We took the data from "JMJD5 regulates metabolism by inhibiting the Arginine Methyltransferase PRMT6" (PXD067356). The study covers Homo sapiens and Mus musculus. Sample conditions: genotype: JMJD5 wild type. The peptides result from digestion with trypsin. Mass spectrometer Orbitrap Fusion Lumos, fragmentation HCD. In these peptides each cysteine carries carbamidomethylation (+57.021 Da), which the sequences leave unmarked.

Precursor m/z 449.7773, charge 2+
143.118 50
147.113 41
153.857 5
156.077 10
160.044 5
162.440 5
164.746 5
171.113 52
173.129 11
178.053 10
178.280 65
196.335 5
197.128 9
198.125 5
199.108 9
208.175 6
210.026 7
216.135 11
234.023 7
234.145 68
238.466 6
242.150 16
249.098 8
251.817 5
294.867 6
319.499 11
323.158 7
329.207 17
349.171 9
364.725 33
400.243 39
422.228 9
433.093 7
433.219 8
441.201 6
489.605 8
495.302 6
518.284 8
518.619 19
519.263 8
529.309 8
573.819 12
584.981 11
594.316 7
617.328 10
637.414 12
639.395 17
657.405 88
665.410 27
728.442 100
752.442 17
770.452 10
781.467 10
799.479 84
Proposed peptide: VAAPRAVSK
Conf.: 0.99
Mods: none
Calculated monoisotopic mass: 897.5396 Da
Share of listed intensity explained: 67%
Cleavages seen: 6 of 8
Protein: Acyl-CoA dehydrogenase family member 11 (ACAD11, Q709F0)
Location: 712-720
Protein's organism: Homo sapiens
Neutral mass: 897.540 Da
Order not fixed by the main ion series: P4-R5, A6-V7
Assignments:
143.118  a(2)
147.113  y(1)
171.113  b(2)
216.135  y(2)-H2O
234.145  y(2)
242.150  b(3)
329.207  y(6)++
364.725  y(7)++
400.243  y(8)++
495.302  b(5)
637.414  a(7)
639.395  y(6)-H2O
657.405  y(6)
665.410  b(7)
728.442  y(7)
752.442  b(8)
781.467  y(8)-H2O
799.479  y(8)